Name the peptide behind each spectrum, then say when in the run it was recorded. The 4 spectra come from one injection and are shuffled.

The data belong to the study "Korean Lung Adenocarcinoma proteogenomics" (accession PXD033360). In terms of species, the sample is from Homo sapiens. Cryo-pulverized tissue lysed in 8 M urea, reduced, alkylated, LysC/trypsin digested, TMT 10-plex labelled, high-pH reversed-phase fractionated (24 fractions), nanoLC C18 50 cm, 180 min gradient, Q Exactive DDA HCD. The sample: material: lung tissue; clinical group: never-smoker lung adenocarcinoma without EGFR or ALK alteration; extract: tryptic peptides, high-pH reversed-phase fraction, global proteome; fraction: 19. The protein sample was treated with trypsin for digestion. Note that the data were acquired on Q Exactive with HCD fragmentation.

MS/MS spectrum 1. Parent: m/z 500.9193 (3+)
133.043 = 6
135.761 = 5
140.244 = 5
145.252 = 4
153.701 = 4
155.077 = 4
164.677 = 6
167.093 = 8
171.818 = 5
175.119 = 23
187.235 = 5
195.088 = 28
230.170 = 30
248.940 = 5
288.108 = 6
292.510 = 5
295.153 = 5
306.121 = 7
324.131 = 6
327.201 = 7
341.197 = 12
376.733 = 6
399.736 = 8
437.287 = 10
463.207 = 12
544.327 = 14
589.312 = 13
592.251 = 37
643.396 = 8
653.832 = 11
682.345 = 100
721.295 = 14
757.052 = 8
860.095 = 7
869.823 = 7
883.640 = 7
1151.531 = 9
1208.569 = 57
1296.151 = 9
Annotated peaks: 133.04 [imm. C(cam)], 167.09 [a2+], 175.12 [y1+], 195.09 [b2+], 230.17 [tag ion], 306.12 [b3-H2O+], 324.13 [b3+], 341.20 [b4++], 463.21 [y3+], 544.33 [internal-GEK[+229.1629]], 589.31 [y7++], 592.25 [y4+], 643.40 [internal-GEK[+229.1629]V], 653.83 [y8++], 682.35 [y9++], 721.30 [y5+]
Call: HGEK[+229.1629]VEEC[+57.0215]QR
Conf.: 99%
Recorded at 52.2 min

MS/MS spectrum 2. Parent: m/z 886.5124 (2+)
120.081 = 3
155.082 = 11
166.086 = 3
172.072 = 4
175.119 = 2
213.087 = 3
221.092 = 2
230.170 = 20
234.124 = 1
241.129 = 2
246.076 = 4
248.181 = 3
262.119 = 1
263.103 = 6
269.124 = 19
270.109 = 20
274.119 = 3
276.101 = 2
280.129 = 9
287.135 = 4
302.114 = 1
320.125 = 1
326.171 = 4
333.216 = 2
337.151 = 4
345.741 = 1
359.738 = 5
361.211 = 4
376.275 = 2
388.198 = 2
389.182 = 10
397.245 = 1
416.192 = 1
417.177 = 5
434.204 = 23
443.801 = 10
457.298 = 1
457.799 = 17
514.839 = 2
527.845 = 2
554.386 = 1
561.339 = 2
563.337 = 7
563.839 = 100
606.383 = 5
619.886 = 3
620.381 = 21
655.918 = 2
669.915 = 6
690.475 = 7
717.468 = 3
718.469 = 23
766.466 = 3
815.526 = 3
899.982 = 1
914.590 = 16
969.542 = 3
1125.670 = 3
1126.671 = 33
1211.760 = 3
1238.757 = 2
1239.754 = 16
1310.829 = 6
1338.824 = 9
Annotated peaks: 120.08 [imm. F], 155.08 [internal-PG], 166.09 [y1+], 172.07 [internal-GN], 213.09 [internal-PD], 230.17 [tag ion], 262.12 [y2-H2O+], 263.10 [y2-NH3+], 269.12 [internal-PGN], 280.13 [y2+], 320.13 [y3-NH3+], 326.17 [internal-PDL], 333.22 [a1+], 337.15 [y3+], 361.21 [b1+], 416.19 [y4-H2O+], 417.18 [y4-NH3+], 434.20 [y4+], 554.39 [internal-K[+229.1629]PV], 563.84 [b6++], 620.38 [b7++], 669.92 [b8++], 690.48 [a2+], 718.47 [b2+], 815.53 [b3+], 914.59 [b4+], 1126.67 [b6+], 1211.76 [a7+], 1239.75 [b7+], 1310.83 [a8+], 1338.82 [b8+]
Call: [+229.1629]-MK[+229.1629]PVPDLVPGNF
Conf.: 99%
Recorded at 164.0 min

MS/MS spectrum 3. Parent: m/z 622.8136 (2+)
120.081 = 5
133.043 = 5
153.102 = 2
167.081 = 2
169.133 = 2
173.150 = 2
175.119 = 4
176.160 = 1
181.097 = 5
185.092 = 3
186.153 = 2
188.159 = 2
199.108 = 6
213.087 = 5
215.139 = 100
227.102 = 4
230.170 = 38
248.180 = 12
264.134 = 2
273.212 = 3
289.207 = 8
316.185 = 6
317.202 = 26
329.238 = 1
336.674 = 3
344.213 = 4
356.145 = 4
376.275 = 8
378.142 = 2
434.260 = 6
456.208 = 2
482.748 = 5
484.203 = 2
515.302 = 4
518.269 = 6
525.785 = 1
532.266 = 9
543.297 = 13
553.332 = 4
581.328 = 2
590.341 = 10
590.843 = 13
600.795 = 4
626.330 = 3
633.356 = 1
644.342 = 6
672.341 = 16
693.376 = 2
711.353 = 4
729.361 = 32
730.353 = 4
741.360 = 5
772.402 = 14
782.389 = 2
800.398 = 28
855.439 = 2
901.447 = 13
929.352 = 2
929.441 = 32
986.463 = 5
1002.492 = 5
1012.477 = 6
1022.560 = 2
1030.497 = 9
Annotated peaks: 181.10 [internal-TP-H2O], 199.11 [internal-TP], 215.14 [y2+], 227.10 [internal-PE], 230.17 [tag ion], 289.21 [a1+], 316.19 [y3+], 317.20 [b1+], 356.15 [internal-PEE], 484.20 [internal-PEEGA], 515.30 [a3+], 543.30 [b3+], 644.34 [a4+], 672.34 [b4+], 711.35 [b5-H2O+], 729.36 [b5+], 772.40 [a6+], 782.39 [b6-H2O+], 800.40 [b6+], 901.45 [a7+], 929.44 [b7+], 1002.49 [a8+], 1012.48 [b8-H2O+], 1030.50 [b8+]
Call: [+229.1629]-SPEEGAETPV
Conf.: 99%
Recorded at 113.1 min

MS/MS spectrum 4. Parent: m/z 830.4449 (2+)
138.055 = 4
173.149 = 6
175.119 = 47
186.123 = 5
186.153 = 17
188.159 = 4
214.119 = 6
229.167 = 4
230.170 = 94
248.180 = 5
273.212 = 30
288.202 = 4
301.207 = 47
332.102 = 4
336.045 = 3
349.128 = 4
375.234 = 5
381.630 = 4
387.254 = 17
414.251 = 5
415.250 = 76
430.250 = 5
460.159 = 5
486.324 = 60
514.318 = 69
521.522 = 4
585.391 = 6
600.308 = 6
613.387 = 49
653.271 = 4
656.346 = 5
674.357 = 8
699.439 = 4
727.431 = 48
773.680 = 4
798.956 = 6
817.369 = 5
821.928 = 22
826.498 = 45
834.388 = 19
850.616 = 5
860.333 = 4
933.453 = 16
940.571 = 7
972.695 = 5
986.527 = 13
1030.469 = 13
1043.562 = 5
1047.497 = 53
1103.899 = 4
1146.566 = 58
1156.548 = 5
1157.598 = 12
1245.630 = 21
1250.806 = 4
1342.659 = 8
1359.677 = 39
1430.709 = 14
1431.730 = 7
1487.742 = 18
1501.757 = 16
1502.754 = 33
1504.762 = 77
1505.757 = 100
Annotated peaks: 175.12 [y1+], 186.12 [internal-NV-CO], 214.12 [internal-NV], 230.17 [tag ion], 273.21 [a1+], 288.20 [y2+], 301.21 [b1+], 332.10 [internal-C[+57.0215]GN], 375.23 [y3+], 387.25 [a2+], 415.25 [b2+], 460.16 [internal-C[+57.0215]GNQ], 486.32 [a3+], 514.32 [b3+], 585.39 [a4+], 600.31 [y5-NH3+], 613.39 [b4+], 656.35 [y6-H2O+], 674.36 [y6+], 699.44 [a5+], 727.43 [b5+], 817.37 [y7-NH3+], 821.93 [parent-NH3++], 826.50 [b6+], 834.39 [y7+], 933.45 [y8+], 986.53 [b7+], 1030.47 [y9-NH3+], 1047.50 [y9+], 1146.57 [y10+], 1157.60 [b9+], 1245.63 [y11+], 1342.66 [y12-NH3+], 1359.68 [y12+]
Call: [+229.1629]-ANVVNVC[+57.0215]GNQSIR
Conf.: 99%
Recorded at 112.0 min